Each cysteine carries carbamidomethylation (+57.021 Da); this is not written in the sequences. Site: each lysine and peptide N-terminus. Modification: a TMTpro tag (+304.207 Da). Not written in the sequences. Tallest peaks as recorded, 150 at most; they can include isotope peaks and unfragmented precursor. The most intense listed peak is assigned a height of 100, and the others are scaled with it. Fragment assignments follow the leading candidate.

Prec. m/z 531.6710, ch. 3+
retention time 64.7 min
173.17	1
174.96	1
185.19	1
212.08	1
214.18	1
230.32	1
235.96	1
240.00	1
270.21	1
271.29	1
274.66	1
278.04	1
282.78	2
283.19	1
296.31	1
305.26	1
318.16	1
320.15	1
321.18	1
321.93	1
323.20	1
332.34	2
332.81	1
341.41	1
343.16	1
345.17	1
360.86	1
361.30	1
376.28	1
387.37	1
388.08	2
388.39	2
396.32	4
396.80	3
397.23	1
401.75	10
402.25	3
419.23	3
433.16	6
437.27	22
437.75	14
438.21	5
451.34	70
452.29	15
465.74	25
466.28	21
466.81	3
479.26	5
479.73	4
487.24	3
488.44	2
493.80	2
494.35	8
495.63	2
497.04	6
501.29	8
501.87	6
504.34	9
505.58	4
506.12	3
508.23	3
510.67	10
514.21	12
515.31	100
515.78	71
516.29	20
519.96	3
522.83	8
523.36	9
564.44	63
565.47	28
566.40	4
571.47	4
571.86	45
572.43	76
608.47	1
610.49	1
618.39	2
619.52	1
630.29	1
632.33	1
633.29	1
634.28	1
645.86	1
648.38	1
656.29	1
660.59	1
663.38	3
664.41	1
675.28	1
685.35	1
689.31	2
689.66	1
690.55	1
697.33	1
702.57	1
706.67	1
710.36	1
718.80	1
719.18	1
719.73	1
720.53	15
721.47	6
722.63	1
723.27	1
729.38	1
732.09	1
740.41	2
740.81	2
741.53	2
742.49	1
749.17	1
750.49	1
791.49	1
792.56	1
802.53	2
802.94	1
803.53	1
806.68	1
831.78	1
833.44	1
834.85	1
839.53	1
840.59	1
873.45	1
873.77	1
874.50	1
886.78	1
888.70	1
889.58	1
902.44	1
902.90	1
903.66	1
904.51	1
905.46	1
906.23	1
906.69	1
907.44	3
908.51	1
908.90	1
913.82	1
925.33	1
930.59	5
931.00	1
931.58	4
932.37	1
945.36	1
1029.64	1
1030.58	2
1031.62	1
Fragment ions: 451.34: y1 +K, 564.44: y2 +I, 663.38: y3 +V, 720.53: y4 +G, 396.32: y5^2 +A, 504.34: b2 +AQ, 689.31: b4 +GQ, 802.53: b5 +I, 401.75: b5^2, 437.27: b6^2 +A, 930.59: b7 +G, 465.74: b7^2, 515.31: b8^2 +V, 571.86: b9^2 +I, 487.24: b2-17, 452.29: y1 13C, 565.47: y2 13C, 664.41: y3 13C, 721.47: y4 13C
Peptide: AQGQIAGVIK (99%)
Mods: only the fixed ones; Formula: C59[13C]14H127N15[15N]4O19; Theoretical neutral mass: 1591.9907 Da; Error: +0.3 ppm; Backbone bonds with an ion: 7 of 9; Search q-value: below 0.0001; Protein match: Repressor CsoR of the copZA operon (KY5_8082c, A0A291QMM9); Location: 16-25; Organism: Streptomyces formicae; Observed mass: 1591.991 Da

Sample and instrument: The biological material was derived from Streptomyces formicae. Recorded for this sample: material: whole-cell biomass; medium: SFM agar; time: 5 days growth. Protein digestion was performed with trypsin. Mass spectrometer Orbitrap Eclipse, fragmentation CID. MS2 resolution: low (0.5 m/z tolerance).